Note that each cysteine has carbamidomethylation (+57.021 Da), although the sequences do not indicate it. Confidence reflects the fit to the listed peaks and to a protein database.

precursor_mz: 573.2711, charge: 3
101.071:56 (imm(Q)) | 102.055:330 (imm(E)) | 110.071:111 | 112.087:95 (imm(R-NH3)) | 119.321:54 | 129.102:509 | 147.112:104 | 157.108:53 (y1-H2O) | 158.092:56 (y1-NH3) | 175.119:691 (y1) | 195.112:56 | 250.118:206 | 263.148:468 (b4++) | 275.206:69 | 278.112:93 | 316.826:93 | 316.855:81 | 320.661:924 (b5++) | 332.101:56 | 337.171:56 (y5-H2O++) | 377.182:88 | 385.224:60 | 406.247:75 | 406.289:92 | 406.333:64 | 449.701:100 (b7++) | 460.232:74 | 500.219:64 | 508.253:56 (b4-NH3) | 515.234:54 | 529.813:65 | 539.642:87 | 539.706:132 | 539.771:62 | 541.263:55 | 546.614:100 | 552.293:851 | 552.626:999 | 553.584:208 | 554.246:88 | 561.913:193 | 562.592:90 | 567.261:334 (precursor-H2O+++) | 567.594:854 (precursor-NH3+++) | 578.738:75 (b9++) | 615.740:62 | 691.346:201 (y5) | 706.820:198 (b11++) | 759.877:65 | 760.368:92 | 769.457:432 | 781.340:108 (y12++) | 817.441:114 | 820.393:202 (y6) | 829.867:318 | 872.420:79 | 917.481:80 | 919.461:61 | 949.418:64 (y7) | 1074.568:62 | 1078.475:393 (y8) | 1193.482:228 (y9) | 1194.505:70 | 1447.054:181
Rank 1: RPRDDEEEEQKMR, confident
Elemental formula: C67H112N24O27S
Theoretical neutral mass: 1716.7849 Da
Precursor mass error: +3.8 ppm
Share of listed intensity explained: 46%
From protein: Beta-catenin-like protein 1 (CTNNBL1, Q8WYA6)
Organism: Homo sapiens
Precursor neutral mass: 1716.791 Da
Residues whose order the peaks leave open: P2-D4, Q10-K11

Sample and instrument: The origin of the sample is Homo sapiens. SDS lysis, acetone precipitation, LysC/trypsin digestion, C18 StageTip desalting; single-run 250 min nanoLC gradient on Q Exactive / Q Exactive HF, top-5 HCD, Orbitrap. Recorded for this sample: material: cell line; strain: OVCA433. The peptides result from digestion with trypsin. The peptide ions were fragmented by HCD.